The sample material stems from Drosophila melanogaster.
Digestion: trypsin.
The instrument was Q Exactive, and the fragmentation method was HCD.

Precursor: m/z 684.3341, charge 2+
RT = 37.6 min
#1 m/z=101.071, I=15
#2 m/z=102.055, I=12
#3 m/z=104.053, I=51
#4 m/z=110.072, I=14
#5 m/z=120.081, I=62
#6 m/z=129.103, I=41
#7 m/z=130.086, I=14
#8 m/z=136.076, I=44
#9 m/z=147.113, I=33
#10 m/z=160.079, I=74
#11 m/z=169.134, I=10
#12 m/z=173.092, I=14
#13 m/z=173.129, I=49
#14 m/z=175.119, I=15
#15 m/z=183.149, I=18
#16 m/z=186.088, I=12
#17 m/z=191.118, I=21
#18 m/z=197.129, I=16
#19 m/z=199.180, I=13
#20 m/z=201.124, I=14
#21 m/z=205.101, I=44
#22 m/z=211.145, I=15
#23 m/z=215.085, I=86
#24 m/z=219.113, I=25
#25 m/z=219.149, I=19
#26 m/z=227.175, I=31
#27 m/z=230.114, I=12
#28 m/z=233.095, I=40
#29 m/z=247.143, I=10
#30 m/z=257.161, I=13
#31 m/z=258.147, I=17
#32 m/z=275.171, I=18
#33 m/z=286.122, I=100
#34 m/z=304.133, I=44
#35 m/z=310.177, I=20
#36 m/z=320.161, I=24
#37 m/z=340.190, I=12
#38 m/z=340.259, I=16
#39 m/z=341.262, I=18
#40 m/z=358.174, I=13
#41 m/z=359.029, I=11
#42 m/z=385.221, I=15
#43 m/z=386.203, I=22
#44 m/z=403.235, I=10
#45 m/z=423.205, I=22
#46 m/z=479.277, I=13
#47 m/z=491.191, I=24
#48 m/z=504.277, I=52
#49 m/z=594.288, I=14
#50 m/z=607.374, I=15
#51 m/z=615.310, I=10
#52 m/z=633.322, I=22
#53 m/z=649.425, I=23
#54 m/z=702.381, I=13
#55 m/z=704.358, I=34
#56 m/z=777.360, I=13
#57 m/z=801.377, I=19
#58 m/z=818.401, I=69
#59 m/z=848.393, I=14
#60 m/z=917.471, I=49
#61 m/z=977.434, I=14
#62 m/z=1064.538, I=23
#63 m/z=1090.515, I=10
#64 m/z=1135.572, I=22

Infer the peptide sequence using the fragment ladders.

For the precursor at m/z 684.3341 in charge state 2+, the neutral mass is 1366.654 Da.

y series read C-terminus first; origin at water plus a proton (19.018):
y1 147.113: +128.095 = K
y2 275.171: +128.058 = Q
y3 403.235: +128.064 = Q
y4 504.277: +101.042 = T
y5 633.322: +129.045 = E
y6 704.358: +71.036 = A
y7 818.401: +114.043 = N
y8 917.471: +99.070 = V
y9 1064.538: +147.067 = F
y10 1135.572: +71.034 = A
Last y -> MH+ (whole peptide): 232.09 = a mass that would fit M + T

b series, read from the N-terminus, starting from a proton (1.007):
b2 233.095: +232.088 = a mass that would fit M + T
b3 304.133: +71.038 = A

That gives {232.088}AFVNAETQQK; these steps do not settle the rest.

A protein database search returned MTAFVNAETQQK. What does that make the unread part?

Gap 232.088 -> MT (232.088)
Total: 1366.655 Da calculated, 1366.654 Da from the precursor.

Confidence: near certain
Peak identities:
101.071: imm(Q)
102.055: imm(E)
104.053: imm(M)
120.081: imm(F)
129.103: y1-H2O
130.086: y1-NH3
147.113: y1
173.092: internal-TA
186.088: internal-NA
191.118: internal-AF-CO
205.101: a2
215.085: b2-H2O
219.113: internal-AF
219.149: internal-FV-CO
230.114: internal-TQ
233.095: b2
247.143: internal-FV
257.161: y2-H2O
258.147: y2-NH3
275.171: y2
286.122: b3-H2O
304.133: b3
320.161: internal-TAF
358.174: internal-TQQ
385.221: y3-H2O
386.203: y3-NH3
403.235: y3
504.277: y4
615.310: y5-H2O
633.322: y5
704.358: y6
801.377: y7-NH3
818.401: y7
917.471: y8
1064.538: y9
1135.572: y10